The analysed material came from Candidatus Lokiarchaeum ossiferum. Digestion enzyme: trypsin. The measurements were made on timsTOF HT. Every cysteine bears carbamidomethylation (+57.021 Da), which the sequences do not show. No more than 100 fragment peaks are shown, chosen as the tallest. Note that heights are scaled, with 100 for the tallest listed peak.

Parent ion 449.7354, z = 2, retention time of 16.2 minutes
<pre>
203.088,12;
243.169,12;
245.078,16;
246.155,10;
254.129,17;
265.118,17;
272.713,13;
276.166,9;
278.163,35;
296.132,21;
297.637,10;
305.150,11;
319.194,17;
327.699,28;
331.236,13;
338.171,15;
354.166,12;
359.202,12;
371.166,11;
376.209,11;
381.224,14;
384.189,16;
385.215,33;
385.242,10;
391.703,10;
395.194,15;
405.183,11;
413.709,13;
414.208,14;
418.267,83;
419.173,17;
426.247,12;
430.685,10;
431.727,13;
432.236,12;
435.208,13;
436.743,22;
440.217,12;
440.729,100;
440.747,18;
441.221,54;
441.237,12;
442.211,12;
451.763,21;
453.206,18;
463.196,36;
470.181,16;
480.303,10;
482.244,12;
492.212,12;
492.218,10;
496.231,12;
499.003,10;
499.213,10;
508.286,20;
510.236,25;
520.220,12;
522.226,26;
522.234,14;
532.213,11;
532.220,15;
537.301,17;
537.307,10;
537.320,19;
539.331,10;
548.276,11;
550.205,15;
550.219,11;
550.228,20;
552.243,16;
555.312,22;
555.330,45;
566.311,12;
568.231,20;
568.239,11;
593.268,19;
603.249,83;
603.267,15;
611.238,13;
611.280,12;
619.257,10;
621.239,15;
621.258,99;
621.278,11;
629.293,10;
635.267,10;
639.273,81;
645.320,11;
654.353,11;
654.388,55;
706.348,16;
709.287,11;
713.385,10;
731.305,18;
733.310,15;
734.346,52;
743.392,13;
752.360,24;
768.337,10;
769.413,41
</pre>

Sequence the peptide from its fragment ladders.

With m/z 449.7354 and charge 2+, the precursor has a neutral mass of 897.456 Da.

y series, reading in from the C-terminus, initial value water plus a proton (19.018):
y? 331.236: +312.218 = a gap consistent with R + R
y? 418.267: +87.031 = S
y? 555.330: +137.063 = H
y? 654.388: +99.058 = V
y? 769.413: +115.025 = D
Subtracting the last y ion from MH+: 129.05 = E

b ladder as read from the N-terminus, with a proton (1.007) as the base:
b2 245.078: +244.071 = tentatively D + E, or M(+15.99) + P, order unknown
b? 568.239: +323.161 = a stretch that the mass alone does not identify
b? 639.273: +71.034 = A
b? 752.360: +113.087 = L/I
From the last b ion to the whole peptide (MH+ - H2O): 128.09 = K

Match: EDVHSALK, calculated mass 897.456 Da. Caveat: nothing in these steps tells L from I.

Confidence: 99%
What each peak is:
243.169: y2-NH3
245.078: b2
278.163: y5 2+
327.699: y6 2+
331.236: y3
376.209: y7-H2O 2+
385.215: y7 2+
418.267: y4
440.729: p-H2O 2+
441.221: p-NH3 2+
463.196: b4-H2O
537.320: y5-H2O
550.228: b5-H2O
555.330: y5
568.239: b5
611.280: a6
621.258: b6-H2O
639.273: b6
654.388: y6
734.346: b7-H2O
752.360: b7
769.413: y7